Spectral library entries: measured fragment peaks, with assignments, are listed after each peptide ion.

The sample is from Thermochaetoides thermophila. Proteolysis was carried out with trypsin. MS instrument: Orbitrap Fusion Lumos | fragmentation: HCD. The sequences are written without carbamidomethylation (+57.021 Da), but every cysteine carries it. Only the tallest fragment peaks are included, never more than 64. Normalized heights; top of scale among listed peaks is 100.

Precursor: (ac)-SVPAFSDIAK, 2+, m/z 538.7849
181.096 1
183.149 3
185.164 2
186.086 2
186.326 1
197.128 2 internal-VP
200.139 2 y2-18
201.124 1 a2
205.100 3
209.693 1
211.107 19 b2-18
215.139 2
218.149 6 y2
223.064 2
226.118 2
229.117 2 b2
233.096 2
235.815 2
240.134 2
246.613 1
269.124 1
299.061 10
301.059 12
316.165 4 internal-PAF
326.171 3 b3
331.233 8 y3
346.973 2
350.135 2 internal-FSD
355.123 2
361.028 2
365.217 2
398.640 1
403.197 2 internal-PAFS
416.036 2
417.034 5
421.173 2 internal-AFSD
424.729 100 y8^2
435.226 2
446.260 3 y4
454.725 2
466.222 1
482.202 3
489.276 2
500.213 3
506.261 2
518.224 16 internal-PAFSD
529.275 2
533.292 8 y5
534.255 2
546.299 12
625.239 2
631.309 4 b6
669.265 3
674.352 2
680.360 45 y6
684.339 2
702.344 5
711.933 1
716.404 2
720.358 2
738.325 1
751.397 42 y7
848.450 66 y8
Probability: 99%

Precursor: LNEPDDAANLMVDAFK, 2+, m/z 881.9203
183.113 12
185.092 2 internal-PD-28
200.139 8 a2
209.092 4
211.108 19 b2-17
213.087 7 internal-PD
216.098 5 internal-NE-28
226.082 9 internal-NE-18
226.118 3
228.134 68 b2
244.093 17 internal-NE
294.181 11 y2
299.171 3 internal-ANL
312.156 5
324.119 4
328.114 18 internal-PDD
329.182 3 a3
340.150 14 b3-17
346.143 3 internal-MVD
357.177 22 b3
365.218 14 y3
370.208 3 internal-AANL
371.156 2
393.141 3
399.151 10 internal-PDDA
439.146 17
442.193 3
470.188 6 internal-PDDAA
480.245 26 y4
510.183 12
539.209 2
567.204 6
579.314 21 y5
581.221 3
584.231 5 internal-PDDAAN
669.319 3
680.289 6
694.829 2 y13-18^2
697.315 10
703.834 31 y13^2
710.354 33 y6
715.344 2
808.347 7 b8-18
811.328 4
823.438 20 y7
826.358 2 b8
828.355 5
920.454 2 y8-17
927.422 4
937.480 36 y8
940.395 2 b9
1008.517 42 y9
1042.449 8
1079.554 23 y10
1113.484 3
1194.580 24 y11
1260.558 2
1309.608 20 y12
1388.648 4 y13-18
1389.634 3 y13-17
1406.660 100 y13
1517.690 5 y14-18
1535.702 8 y14
1660.716 3
Probability: 99%

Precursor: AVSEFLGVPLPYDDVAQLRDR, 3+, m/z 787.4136
183.149 7 internal-PL-28
189.087 4 internal-SE-28
211.144 6 internal-PL
217.081 11 internal-SE
233.164 4
236.304 3
240.133 7 b3-18
258.143 4 b3
282.478 3
346.140 3 internal-SEF-18
364.150 15 internal-SEF
369.177 6 b4-18
387.187 6 b4
395.040 3
429.253 8 y7^2
435.188 4
478.095 3
486.764 9 y8^2
491.175 4 internal-PYDD
516.245 7 b5-18
524.743 4
534.256 5 b5
548.272 6
674.335 22 y11^2
704.364 5 b7
723.449 11
779.404 100 y13^2
828.941 9 y14^2
857.449 69 y15^2
904.962 3
913.990 29 y16^2
972.522 8 y8
987.525 19 y17^2
1052.543 5
1053.245 4
1095.558 10 y19^2
1173.557 5
1330.641 8 y11-17
1347.649 4
1425.743 4
1652.882 5
Probability: 99%

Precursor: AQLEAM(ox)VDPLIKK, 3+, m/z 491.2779
183.076 35 b2-17
183.149 4 internal-PL-28
197.128 6
200.103 55 b2
202.053 4
211.144 11 internal-PL
215.103 7 internal-VD
215.139 17 internal-LE-28
219.080 9 internal-AM(ox)
242.186 8 internal-IK
243.134 21 internal-LE
257.197 5 y2-18
275.208 27 y2
290.713 3
299.718 23 y5^2
313.187 6 b3
314.171 11 internal-LEA
324.228 8 internal-PLI
326.171 6 internal-DPL
330.112 13 internal-EAM(ox)-18
330.655 4
348.122 5 internal-EAM(ox)
354.166 5
362.138 6 internal-M(ox)VD
388.292 12 y3
425.203 8 b4-17
433.175 8 internal-AM(ox)VD
439.255 3 internal-DPLI
442.229 4 b4
448.284 3 y8-64^2
452.323 6 internal-PLIK
461.206 7 internal-LEAM(ox)
461.595 3
470.334 4
480.283 7 y8^2
483.802 9 y9-64^2
496.240 3 b5-17
501.376 6 y4
513.267 9 b5
515.802 24 y9^2
539.320 5
544.207 4
548.323 4 y10-64^2
571.318 12 y10-18^2
572.239 6
580.323 10 y10^2
580.418 3
598.429 100 y5
604.865 11 y11-64^2
611.303 4
636.865 28 y11^2
660.302 8 b6
660.382 6
675.301 8
691.889 3 y12-18^2
692.383 12 y12-17^2
713.455 25 y6
756.395 3
812.523 26 y7
895.560 5 y8-64
959.558 9 y8
966.597 10 y9-64
1030.595 18 y9
1159.637 3 y10
Probability: 99%